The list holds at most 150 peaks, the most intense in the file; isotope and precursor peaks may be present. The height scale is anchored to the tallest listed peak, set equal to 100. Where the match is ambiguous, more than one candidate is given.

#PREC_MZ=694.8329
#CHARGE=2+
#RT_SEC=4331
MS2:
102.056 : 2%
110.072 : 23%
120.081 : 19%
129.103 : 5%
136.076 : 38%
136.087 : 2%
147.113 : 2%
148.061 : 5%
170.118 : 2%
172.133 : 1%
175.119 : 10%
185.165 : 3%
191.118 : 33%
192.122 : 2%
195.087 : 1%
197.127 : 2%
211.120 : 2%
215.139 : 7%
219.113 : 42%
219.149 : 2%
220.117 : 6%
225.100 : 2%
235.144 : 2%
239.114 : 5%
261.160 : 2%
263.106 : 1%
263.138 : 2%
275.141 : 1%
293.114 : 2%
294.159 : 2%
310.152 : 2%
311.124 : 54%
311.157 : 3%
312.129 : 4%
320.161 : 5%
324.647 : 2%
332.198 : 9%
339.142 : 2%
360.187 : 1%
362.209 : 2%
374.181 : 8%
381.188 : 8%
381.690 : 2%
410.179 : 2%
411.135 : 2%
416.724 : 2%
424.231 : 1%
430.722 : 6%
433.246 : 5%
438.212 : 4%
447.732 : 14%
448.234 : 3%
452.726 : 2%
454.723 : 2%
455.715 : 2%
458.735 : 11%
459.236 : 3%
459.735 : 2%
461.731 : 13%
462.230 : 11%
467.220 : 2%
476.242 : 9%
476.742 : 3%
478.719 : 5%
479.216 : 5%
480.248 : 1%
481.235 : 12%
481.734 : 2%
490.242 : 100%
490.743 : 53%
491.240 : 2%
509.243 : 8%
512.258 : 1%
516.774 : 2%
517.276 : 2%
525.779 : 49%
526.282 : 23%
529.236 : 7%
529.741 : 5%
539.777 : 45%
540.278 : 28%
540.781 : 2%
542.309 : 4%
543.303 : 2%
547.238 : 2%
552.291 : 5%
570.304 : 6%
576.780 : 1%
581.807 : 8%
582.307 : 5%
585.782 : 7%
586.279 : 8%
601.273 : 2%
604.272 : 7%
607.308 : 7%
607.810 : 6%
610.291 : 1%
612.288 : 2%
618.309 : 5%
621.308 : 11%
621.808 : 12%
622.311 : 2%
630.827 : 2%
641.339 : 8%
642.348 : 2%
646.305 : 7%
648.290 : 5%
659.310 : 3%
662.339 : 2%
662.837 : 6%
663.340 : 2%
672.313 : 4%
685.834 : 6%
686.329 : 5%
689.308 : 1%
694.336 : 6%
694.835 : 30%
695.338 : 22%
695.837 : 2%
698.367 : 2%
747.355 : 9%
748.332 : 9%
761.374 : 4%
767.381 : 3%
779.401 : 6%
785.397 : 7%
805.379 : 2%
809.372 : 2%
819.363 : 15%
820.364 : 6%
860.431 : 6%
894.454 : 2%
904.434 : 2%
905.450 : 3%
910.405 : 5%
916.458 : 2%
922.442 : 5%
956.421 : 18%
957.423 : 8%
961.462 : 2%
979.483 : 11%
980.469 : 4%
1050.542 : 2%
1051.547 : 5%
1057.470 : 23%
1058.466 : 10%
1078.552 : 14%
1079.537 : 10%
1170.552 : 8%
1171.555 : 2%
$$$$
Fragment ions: Imm-E at 102.056, Imm-H at 110.072, Imm-F at 120.081, Imm-Y at 136.076, y1+ at 148.061, a2+ at 191.118, a2+ isotope at 192.122, int. HG at 195.087, int. IT-H2O at 197.127, int. TH-CO at 211.120, int. IT at 215.139, b2+ at 219.113, b2+ isotope at 220.117, int. SH at 225.100, int. VY-CO at 235.144, int. TH at 239.114, int. FI at 261.160, int. VY at 263.138, y2-H2O+ at 293.114, int. HGV at 294.159, int. THA at 310.152, y2+ at 311.124, y2+ isotope at 312.129, int. GVY at 320.161, b3+ at 332.198, int. GSHG at 339.142, int. FIT at 362.209, int. SHGV at 381.188, y8++ at 410.179, b4+ at 433.246, b9-H2O++ at 452.726, b9++ at 461.731, b9++ isotope at 462.230, y4+ at 467.220, y9++ at 478.719, y9++ isotope at 479.216, b10-H2O++ at 481.235, b10-H2O++ isotope at 481.734, b10++ at 490.242, b10++ isotope at 490.743, b10++ 2nd isotope at 491.240, y10++ at 529.236, y10++ isotope at 529.741, b11++ at 539.777, b11++ isotope at 540.278, b11++ 2nd isotope at 540.781, a5+ at 542.309, b5-H2O+ at 552.291, b5+ at 570.304, y11-H2O++ at 576.780, y11++ at 585.782, y11++ isotope at 586.279, y5+ at 604.272, b12++ at 621.308, b12++ isotope at 621.808, b12++ 2nd isotope at 622.311, b6+ at 641.339, b6+ isotope at 642.348, y12++ at 659.310, precursor-H2O++ at 685.834, precursor-H2O++ isotope at 686.329, precursor++ at 694.835, precursor++ isotope at 695.338, precursor++ 2nd isotope at 695.837, b7+ at 698.367, y7+ at 748.332, b8-H2O+ at 767.381, b8+ at 785.397, y8+ at 819.363, y8+ isotope at 820.364, a9+ at 894.454, b9-H2O+ at 904.434, b9+ at 922.442, y9+ at 956.421, y9+ isotope at 957.423, b10-H2O+ at 961.462, b10+ at 979.483, y10+ at 1057.470, y10+ isotope at 1058.466, b11+ at 1078.552, y11+ at 1170.552, y11+ isotope at 1171.555
Peptide candidates: {"AFITHAGSHGVYE": "99%"}
Modifications: none | Monoisotopic mass: 1387.6521 Da | Error: -0.6 ppm | Matched intensity: 73% | Backbone bonds with an ion: 12 of 12 | Neutral mass: 1387.651 Da

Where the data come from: Organism(s): Homo sapiens. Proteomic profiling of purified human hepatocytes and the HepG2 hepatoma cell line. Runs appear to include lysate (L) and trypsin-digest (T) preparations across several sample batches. Sample conditions: method: Q Exactive, LC-MS/MS. MS2 fragmentation method: HCD.